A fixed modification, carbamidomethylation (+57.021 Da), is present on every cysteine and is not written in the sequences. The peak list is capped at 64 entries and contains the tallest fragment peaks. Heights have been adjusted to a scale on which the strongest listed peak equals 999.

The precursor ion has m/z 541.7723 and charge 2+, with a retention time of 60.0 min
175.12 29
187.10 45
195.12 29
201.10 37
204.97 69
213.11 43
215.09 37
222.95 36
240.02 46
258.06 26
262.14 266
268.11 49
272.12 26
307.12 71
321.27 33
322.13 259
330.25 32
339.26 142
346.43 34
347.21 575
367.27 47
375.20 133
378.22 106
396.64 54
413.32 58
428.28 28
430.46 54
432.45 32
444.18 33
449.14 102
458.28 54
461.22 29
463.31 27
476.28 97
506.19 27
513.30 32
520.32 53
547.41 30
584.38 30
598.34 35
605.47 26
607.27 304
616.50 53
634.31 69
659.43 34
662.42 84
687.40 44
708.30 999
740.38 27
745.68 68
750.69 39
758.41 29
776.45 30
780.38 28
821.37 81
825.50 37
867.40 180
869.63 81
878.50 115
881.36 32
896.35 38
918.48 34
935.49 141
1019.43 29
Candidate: FGGITSAAACK (confidence 99%)
Modified residues: only the fixed ones | Formula: C46H75N13O15S | Mass error: +6.8 ppm | Protein's organism: Leishmania donovani | Observed mass: 1081.530 Da | Order taken from the database: C10-K11
Peak identities: 307.12 (y2), 378.22 (y3), 449.14 (y4), 520.32 (y5), 607.27 (y6), 708.30 (y7), 821.37 (y8), 878.50 (y9), 935.49 (y10), 262.14 (b3), 375.20 (b4), 476.28 (b5), 634.31 (b7), 776.45 (b9), 187.10 (b2-H2O), 458.28 (b5-H2O), 687.40 (b8-H2O), 758.41 (b9-H2O), 347.21 (a4)

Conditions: Sample: Leishmania donovani. Sample details: strain: HU3; material: promastigote cells; time: mid-logarithmic growth phase; medium: RPMI with 10% fetal bovine serum and hemin. Proteins were cut into peptides with trypsin. Recorded on LTQ Orbitrap Velos. Expect fragment mass errors of up to 0.5 m/z.